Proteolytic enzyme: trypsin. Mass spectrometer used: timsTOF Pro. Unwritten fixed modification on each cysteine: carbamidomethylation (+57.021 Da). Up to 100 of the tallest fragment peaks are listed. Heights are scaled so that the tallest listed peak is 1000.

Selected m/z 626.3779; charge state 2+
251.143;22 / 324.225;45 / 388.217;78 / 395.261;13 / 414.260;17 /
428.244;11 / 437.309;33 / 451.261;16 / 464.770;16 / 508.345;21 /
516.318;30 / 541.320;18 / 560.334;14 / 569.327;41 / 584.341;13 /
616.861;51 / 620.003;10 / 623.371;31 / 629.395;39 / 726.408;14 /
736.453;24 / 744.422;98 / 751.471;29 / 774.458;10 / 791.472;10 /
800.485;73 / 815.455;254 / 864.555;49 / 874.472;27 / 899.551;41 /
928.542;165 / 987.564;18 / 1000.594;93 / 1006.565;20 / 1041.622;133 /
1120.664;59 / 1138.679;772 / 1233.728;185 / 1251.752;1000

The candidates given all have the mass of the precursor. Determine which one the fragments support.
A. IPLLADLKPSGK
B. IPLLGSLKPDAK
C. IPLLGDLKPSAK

A.

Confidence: very strong
What each peak is: 388.217 y4, 516.318 y5, 629.395 y6, 744.422 y7, 815.455 y8, 928.542 y9, 464.770 y9(2+), 1041.622 y10, 1138.679 y11, 324.225 b3, 437.309 b4, 508.345 b5, 623.371 b6, 736.453 b7, 864.555 b8, 726.408 y7-18, 1120.664 y11-18, 1251.752 p, 395.261 internal PLLA, 428.244 internal ADLK
Probably co-isolated: IHTVIGAVVDVK/2 at m/z 625.87, with 451.261 b4, 791.472 b8, 800.485 y8, 899.551 y9, 1000.594 y10